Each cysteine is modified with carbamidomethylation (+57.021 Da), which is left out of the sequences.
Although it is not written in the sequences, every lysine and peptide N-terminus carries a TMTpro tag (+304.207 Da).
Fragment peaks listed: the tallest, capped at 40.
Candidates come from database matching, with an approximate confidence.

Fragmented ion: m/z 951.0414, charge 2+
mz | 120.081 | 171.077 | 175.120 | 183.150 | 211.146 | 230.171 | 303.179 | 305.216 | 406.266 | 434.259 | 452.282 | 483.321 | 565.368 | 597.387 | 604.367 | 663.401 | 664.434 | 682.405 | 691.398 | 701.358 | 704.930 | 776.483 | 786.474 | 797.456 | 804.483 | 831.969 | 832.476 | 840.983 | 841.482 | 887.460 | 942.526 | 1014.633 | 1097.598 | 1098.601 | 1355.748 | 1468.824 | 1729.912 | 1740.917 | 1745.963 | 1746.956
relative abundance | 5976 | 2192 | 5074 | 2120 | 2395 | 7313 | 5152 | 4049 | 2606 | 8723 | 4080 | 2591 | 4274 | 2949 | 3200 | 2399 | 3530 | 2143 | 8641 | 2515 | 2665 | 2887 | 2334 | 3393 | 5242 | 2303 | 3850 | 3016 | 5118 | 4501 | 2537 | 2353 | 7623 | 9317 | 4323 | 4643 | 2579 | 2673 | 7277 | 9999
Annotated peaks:
175.120,y1
303.179,y2
887.460,y8
1097.598,y10
434.259,b1
604.367,b3
691.398,b4
804.483,b5
786.474,b5-H2O
406.266,a1
663.401,a4
776.483,a5
942.526,precursor-NH3++
305.216,intact tag
1098.601,y10 iso1
Proposed sequence: ELGSLPLPLSASEQR (99%)
Modifications: only the fixed ones; Molecular formula: C77[13C]7H142N20[15N]2O27; Error: +4.8 ppm; Cleavages seen: 7 of 14; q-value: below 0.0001; From protein: Syntaxin-12 (Stx12, Q9ER00); Observed mass: 1900.068 Da

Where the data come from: Species of origin: Mus musculus. Sample details: material: medial prefrontal cortex. The proteins had been digested by trypsin. Instrument of acquisition: Orbitrap Fusion Lumos.